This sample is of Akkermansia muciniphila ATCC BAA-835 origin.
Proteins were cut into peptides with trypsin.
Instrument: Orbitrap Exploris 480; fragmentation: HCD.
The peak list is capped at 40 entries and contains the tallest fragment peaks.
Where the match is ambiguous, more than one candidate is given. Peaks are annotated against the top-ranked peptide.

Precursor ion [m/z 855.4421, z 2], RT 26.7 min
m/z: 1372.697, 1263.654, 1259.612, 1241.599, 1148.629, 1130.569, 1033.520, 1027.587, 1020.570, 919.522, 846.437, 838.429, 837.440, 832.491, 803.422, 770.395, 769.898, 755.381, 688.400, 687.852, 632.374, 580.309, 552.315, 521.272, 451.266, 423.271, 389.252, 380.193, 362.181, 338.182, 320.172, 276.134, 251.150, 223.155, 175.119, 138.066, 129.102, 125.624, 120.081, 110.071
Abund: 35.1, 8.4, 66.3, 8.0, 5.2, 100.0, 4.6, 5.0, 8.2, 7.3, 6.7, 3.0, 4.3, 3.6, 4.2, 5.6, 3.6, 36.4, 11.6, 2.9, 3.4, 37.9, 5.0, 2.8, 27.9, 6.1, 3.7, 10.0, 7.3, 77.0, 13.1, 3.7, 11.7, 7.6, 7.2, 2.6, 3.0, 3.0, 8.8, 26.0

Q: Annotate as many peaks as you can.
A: 175.119 (y_1 +R); 389.252 (y_3 +TL); 688.400 (y_6 +AVE); 803.422 (y_7 +D); 1033.520 (y_9 +TE); 1130.569 (y_10 +P); 1259.612 (y_11 +E); 1372.697 (y_12 +I); 755.381 (y_13^2 +H); 338.182 (b_3 +SLH); 451.266 (b_4 +I); 580.309 (b_5 +E); 1241.599 (y_11-H2O); 320.172 (b_3-H2O); 423.271 (a_4); 552.315 (a_5); 846.437 (parent-H2O^2); 223.155 (LH-CO internal); 251.150 (LH internal); 362.181 (HIE-H2O internal); 380.193 (HIE internal); 110.071 (imm(H))

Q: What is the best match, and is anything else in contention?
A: SLHIEPTEDAVETLR [0.98]

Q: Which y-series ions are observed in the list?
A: y1, y3, y6, y7, y9, y10, y11, y12 and y13.